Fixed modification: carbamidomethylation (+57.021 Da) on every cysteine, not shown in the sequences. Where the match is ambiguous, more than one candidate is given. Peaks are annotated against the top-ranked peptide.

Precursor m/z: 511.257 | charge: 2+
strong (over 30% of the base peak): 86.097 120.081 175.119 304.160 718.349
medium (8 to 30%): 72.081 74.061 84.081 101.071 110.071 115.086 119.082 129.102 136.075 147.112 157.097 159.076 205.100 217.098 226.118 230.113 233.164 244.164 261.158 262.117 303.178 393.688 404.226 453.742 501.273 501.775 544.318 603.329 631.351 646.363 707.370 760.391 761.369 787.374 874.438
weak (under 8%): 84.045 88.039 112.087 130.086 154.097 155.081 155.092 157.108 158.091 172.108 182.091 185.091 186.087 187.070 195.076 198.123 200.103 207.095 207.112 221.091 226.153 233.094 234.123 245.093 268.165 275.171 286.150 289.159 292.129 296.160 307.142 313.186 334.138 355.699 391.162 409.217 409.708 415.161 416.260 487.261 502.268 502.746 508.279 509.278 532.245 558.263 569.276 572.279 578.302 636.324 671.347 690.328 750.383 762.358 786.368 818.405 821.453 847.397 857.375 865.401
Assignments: 175.119 = y1 +R | 303.178 = y2 +Q | 416.260 = y3 +I | 544.318 = y4 +Q | 631.351 = y5 +S | 760.391 = y6 +E | 874.438 = y7 +N | 262.117 = b2 +FN | 391.162 = b3 +E | 847.397 = b7 | 157.108 = y1-H2O | 158.091 = y1-NH3 | 286.150 = y2-NH3 | 245.093 = b2-NH3 | 234.123 = a2 | 502.746 = p-NH3++ | 84.045 = imm. E-H2O | 86.097 = imm. L/I | 101.071 = imm. Q | 112.087 = imm. R-NH3 | 120.081 = imm. F
Peptide candidates: {"FNESQIQR": "firm, 99%"}
Modifications: none; Molecular formula: C43H68N14O15; Theoretical neutral mass: 1020.4989 Da; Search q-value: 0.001; From protein: NADP-dependent oxidoreductase domain-containing protein (NEZAVI_LOCUS14681, A0A9P0HS51); Taxon: Nezara viridula; Observed mass: 1020.499 Da; Residues whose order the peaks leave open: none

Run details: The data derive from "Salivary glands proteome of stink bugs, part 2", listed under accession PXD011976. Source organism: Nezara viridula. Recorded for this sample: material: salivary glands; sex and stage: mature female; extract: soluble protein extract, trypsin digest. For digestion, trypsin was used. Acquired on Q Exactive Plus.